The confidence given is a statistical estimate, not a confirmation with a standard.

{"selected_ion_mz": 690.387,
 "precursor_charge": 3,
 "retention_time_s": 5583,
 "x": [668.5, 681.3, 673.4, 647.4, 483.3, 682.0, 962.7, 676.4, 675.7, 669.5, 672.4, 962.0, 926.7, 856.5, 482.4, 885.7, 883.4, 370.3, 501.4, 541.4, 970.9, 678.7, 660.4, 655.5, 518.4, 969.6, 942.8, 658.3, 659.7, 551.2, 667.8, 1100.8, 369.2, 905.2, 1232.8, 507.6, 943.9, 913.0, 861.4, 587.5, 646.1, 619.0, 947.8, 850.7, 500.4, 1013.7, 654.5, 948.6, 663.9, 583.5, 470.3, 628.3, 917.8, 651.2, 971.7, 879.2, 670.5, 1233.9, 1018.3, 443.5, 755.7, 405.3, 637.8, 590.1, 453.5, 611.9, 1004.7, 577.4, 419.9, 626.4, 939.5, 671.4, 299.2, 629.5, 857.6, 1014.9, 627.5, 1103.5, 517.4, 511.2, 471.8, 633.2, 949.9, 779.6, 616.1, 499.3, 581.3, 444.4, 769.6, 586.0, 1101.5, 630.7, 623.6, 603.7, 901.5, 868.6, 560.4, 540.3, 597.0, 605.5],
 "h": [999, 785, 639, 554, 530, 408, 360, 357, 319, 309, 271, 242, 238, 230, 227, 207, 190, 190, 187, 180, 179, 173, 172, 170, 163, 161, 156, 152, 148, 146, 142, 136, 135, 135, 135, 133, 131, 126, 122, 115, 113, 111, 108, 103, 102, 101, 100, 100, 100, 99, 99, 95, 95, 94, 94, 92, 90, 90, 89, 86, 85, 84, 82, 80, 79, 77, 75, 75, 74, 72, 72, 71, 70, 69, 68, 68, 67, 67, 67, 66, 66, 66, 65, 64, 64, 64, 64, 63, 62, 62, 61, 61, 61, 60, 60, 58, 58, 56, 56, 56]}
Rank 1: (+43.01)-ENIRVNSISAGPIRTLSAK
Confidence: 0.60
Precursor neutral mass: 2068.139 Da
Interpreted peaks: y6 (675.7), b18++ (962.0), b17++ (926.7), b7 (856.5), y8 (885.7), b16++ or y17-H2O++ (883.4), y5-H2O (501.4), b5 (655.5), b8 (969.6), y9 (942.8), y11++ (551.2), y11 (1100.8), y10++ (507.6), y10 (1013.7), b17-H2O++ (917.8), y13++ (651.2), y8++ (443.5), b7 isotope (857.6), b6 (769.6), y8-NH3 (868.6)

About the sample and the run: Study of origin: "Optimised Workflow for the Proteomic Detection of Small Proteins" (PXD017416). The biological material was derived from Bacillus subtilis subsp. subtilis str. 168. Recorded for this sample: strain: 168 trp+; material: cells; extract: Lys-C digest; method: LTQ Orbitrap Elite, CID. The peptide ions were fragmented by CID. Fragment masses are of low resolution, good to about 0.5 m/z.